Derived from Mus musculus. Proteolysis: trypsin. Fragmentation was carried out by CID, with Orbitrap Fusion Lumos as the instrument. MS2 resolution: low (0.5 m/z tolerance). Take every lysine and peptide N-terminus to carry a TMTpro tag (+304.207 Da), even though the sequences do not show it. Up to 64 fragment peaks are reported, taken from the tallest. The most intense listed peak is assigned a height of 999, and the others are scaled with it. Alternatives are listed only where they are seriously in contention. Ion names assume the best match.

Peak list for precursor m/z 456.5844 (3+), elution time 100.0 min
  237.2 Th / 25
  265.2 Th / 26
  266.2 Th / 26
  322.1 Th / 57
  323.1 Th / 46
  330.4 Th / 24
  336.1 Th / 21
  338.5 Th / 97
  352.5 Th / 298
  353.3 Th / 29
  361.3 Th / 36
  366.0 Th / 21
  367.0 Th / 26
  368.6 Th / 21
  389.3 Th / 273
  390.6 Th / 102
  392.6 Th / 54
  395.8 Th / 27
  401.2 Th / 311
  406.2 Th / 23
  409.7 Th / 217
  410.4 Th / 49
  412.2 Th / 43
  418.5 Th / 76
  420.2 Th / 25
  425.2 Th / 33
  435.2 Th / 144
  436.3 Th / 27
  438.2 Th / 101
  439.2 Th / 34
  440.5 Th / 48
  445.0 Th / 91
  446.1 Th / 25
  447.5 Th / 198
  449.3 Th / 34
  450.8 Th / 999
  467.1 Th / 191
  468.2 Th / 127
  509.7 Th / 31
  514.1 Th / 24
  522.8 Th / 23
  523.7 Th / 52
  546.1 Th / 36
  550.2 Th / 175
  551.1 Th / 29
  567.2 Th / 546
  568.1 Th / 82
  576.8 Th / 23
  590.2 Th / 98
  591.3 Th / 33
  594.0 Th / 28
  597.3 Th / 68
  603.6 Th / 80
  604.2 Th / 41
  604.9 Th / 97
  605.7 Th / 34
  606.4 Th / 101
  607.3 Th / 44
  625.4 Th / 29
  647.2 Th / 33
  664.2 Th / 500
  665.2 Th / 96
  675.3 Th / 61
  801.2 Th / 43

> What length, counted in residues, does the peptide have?
Peptide length = 8 residues.

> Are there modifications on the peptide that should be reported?
No modification to report.

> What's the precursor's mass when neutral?
That works out to 1366.731 Da: (m/z − 1.00728) × 3.

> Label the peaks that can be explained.
322.1 → y2
435.2 → y3
550.2 → y4
664.2 → y5
801.2 → y6
401.2 → y6++
567.2 → b2
352.5 → b3++
409.7 → b4++
467.1 → b5++
523.7 → b6++
436.3 → y3 isotope
551.1 → y4 isotope
568.1 → b2 isotope
665.2 → y5 isotope

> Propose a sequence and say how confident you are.
YVHNDIFR
Confidence: 99%

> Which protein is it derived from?
Ras GTPase-activating protein-binding protein 1 (G3bp1, P97855), residues 125 to 132.

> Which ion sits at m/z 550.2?
For m/z 550.2, the assignment is y4: the last 4 residues (DIFR), charge 1+.

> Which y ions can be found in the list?
y2, y3, y4, y5 and y6.

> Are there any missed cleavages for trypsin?
None.